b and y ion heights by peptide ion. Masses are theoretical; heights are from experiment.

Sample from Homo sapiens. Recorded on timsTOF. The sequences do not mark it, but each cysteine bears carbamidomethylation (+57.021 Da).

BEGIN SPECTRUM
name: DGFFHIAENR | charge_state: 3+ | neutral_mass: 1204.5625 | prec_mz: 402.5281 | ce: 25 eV
m/z (Th)|I(rel)|ion
289.162|19|y2+
370.196|61|y6++
418.204|46|y3+
443.730|100|y7++
489.242|59|y4+
517.264|35|y8++
545.775|28|y9++
602.326|38|y5+
739.385|34|y6+
886.453|16|y7+
END SPECTRUM

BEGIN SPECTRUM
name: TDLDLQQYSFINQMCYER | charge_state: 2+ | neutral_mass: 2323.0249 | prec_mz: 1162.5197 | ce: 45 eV
m/z (Th)|I(rel)|ion
304.162|64|y2+
445.193|72|b4+
467.225|100|y3+
558.277|44|b5+
627.255|48|y4+
686.336|43|b6+
758.296|70|y5+
814.394|74|b7+
977.457|68|b8+
1000.398|67|y7+
1064.490|69|b9+
1113.482|44|y8+
1211.558|74|b10+
1260.550|62|y9+
1324.642|48|b11+
1347.582|58|y10+
1510.645|49|y11+
1638.704|28|y12+
END SPECTRUM

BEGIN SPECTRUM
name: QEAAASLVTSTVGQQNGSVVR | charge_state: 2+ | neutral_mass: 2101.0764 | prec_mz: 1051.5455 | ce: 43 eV
m/z (Th)|I(rel)|ion
373.256|64|y3+
400.183|81|b4+
460.288|68|y4+
471.220|71|b5+
517.309|53|y5+
558.252|55|b6+
631.352|70|y6+
671.336|52|b7+
759.411|54|y7+
770.404|52|b8+
871.452|59|b9+
887.469|34|y8+
944.491|100|y9+
958.484|40|b10+
1043.559|57|y10+
1059.532|60|b11+
1144.607|44|y11+
1215.622|28|b13+
1231.639|38|y12+
1332.687|60|y13+
1343.680|25|b14+
1431.755|34|y14+
1631.871|28|y16+
END SPECTRUM

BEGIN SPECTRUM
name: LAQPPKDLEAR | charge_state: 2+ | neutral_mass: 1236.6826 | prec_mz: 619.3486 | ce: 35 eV
m/z (Th)|I(rel)|ion
246.156|85|y2+
488.283|100|y4+
603.310|54|y5+
828.457|59|y7+
925.510|54|y8+
992.541|54|b9+
END SPECTRUM